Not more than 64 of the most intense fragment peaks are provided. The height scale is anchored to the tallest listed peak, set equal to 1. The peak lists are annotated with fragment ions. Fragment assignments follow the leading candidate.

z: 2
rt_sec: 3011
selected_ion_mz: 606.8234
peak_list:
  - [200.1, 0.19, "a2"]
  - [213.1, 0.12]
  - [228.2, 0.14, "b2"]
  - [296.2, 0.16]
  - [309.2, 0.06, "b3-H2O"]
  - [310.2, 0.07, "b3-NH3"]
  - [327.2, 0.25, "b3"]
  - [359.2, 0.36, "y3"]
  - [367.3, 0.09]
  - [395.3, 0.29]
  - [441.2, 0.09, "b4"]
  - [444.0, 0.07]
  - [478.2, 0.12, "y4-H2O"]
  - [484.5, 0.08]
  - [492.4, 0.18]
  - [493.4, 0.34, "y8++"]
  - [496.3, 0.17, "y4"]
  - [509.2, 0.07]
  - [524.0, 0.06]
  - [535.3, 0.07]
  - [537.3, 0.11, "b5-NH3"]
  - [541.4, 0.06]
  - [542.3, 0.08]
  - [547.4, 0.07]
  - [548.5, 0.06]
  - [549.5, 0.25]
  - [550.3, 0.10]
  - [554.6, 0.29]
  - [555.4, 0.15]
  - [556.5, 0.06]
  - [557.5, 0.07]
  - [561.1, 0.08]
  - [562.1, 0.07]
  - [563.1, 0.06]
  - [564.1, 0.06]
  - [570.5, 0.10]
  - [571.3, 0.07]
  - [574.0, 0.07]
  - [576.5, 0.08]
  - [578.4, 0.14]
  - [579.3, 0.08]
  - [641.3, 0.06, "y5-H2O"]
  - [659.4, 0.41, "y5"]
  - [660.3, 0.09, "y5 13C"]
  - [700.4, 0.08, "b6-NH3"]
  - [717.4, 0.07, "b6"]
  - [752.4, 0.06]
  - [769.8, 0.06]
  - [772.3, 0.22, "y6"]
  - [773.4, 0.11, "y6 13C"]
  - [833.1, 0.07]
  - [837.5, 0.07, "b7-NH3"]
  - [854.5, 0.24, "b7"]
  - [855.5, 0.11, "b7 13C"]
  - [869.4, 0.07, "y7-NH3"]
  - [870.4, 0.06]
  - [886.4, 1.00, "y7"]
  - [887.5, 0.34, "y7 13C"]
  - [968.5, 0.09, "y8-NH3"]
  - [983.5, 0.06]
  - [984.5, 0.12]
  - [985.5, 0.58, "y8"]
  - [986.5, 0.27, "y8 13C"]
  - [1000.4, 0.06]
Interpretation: NLVNIYHPDK (confident, 99%)
Mods: none; Molecular formula: C55H85N15O16; Precursor mass error: +2.0 ppm; Explained intensity: 61%; Bond coverage: 6 of 9; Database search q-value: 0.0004; Source protein: Chaperone protein DnaJ (dnaJ, Q601X8); Organism: Mesomycoplasma hyopneumoniae

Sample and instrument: Species in the dataset: Mesomycoplasma hyopneumoniae 232 and Mycoplasma feriruminatoris. Sample details: strain: 232; material: cells; medium: Hayflick medium without glucose with 0.5% sodium pyruvate; time: 48 h growth. Digestion protease: trypsin. Tandem mass spectra were obtained on LTQ Orbitrap Velos by means of CID fragmentation. Fragment m/z values are accurate only to about 0.5.